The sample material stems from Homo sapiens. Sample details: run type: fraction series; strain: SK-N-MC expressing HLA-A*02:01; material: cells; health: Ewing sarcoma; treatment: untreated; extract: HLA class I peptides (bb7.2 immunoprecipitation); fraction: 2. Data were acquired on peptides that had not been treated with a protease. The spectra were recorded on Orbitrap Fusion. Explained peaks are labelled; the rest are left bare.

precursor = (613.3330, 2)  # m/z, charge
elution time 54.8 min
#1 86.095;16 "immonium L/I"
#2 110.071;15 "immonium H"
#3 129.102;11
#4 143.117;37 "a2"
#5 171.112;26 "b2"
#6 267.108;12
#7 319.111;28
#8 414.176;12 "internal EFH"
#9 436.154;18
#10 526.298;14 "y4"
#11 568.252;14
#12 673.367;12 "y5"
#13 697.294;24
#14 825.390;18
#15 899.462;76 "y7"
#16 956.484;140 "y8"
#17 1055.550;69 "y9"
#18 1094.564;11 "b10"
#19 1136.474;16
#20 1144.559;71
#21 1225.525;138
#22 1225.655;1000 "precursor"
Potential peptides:
#1 GLVGPEFHEKL (prob. 99%)
PTMs: none
Theoretical neutral mass: 1224.6503 Da
Bond coverage: 6 of 10
Protein's organism: Homo sapiens
Precursor neutral mass: 1224.651 Da
Residues the ladder does not order: G1-L2, P5-E6, H8-K10